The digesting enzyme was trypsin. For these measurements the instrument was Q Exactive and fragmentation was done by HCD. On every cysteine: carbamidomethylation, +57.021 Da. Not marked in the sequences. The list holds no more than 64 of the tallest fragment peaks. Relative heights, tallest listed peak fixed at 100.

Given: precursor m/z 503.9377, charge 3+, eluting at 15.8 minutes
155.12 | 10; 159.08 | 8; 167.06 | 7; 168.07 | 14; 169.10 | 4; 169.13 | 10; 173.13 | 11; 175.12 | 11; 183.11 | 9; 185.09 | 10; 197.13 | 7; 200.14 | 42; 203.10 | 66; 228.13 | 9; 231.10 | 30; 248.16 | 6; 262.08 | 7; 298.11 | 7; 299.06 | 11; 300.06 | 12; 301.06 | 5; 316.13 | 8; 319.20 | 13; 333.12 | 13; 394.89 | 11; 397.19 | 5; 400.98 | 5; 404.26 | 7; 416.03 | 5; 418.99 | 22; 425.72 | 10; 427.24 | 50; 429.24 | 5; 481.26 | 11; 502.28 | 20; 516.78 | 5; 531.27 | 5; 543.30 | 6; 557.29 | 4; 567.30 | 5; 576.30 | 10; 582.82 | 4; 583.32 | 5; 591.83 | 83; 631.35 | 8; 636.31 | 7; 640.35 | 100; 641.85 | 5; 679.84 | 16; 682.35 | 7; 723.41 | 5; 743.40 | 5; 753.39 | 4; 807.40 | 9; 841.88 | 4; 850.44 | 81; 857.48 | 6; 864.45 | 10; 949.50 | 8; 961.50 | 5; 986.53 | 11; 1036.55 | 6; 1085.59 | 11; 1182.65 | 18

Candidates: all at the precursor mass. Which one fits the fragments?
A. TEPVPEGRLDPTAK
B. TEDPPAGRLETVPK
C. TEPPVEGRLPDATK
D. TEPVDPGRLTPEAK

Answer C: TEPPVEGRLPDATK. Matched b and y fragment ions: 10 for A, 3 for B, 13 for C and 5 for D.

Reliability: very high
Peak annotations: 169.13 int. PV-CO, 197.13 int. PV, 203.10 a2, 231.10 b2, 248.16 y2, 319.20 y3, 394.89 y11³⁺, 427.24 y12³⁺, 429.24 y8²⁺, 481.26 b9-H2O²⁺, 531.27 y5, 543.30 y10²⁺, 582.82 y11-H2O²⁺, 583.32 y11-NH3²⁺, 591.83 y11²⁺, 631.35 y12-H2O²⁺, 640.35 y12²⁺, 682.35 b13²⁺, 857.48 y8, 961.50 b9-H2O, 986.53 y9, 1085.59 y10, 1182.65 y11